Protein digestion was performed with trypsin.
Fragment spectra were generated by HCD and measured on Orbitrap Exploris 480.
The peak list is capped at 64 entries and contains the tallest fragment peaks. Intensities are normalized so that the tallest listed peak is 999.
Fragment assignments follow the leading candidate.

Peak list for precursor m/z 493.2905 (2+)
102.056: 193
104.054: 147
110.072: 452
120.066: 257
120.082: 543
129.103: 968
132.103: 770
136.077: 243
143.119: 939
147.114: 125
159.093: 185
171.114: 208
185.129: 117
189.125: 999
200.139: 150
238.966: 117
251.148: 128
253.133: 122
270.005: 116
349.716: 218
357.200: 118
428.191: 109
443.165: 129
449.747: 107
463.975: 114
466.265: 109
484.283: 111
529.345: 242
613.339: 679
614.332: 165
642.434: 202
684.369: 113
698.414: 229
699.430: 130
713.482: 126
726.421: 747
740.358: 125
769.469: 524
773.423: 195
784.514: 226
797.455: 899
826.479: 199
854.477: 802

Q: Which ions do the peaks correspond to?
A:
132.103 y1
189.125 y2
773.423 y7
484.283 b4
613.339 b5
726.421 b6
797.455 b7
854.477 b8
171.114 y2-H2O
826.479 a8
102.056 E immonium

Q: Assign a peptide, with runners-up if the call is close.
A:
  IVRDELAGL | 0.99